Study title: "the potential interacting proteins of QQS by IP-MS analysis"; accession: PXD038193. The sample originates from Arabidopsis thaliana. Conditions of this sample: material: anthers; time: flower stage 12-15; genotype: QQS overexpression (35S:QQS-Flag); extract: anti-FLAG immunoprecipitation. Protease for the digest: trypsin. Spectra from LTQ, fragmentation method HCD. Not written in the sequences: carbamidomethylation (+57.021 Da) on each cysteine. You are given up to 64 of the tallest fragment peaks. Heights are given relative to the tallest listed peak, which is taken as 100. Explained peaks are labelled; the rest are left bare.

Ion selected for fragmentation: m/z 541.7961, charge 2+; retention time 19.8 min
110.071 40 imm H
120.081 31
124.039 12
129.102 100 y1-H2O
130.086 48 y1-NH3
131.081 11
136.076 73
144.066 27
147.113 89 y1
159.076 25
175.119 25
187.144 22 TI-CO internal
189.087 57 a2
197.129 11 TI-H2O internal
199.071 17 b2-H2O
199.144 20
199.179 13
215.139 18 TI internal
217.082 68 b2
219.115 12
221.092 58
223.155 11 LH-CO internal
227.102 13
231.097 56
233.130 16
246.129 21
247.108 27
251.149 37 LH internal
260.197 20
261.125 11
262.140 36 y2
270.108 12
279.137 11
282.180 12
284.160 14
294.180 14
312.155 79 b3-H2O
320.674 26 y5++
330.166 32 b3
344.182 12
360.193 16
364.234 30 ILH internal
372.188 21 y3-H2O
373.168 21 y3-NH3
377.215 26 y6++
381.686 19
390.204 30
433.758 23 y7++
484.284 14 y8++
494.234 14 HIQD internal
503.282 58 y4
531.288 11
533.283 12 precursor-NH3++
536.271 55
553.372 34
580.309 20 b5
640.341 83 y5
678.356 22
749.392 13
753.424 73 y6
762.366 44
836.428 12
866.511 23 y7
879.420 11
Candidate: DTILHIQDK
Posterior probability: 99%
Mods: none
Molecular formula: C47H79N13O16
Intensity explained: 58%
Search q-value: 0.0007
Precursor neutral mass: 1081.578 Da
Order not fixed by the main ion series: I6-Q7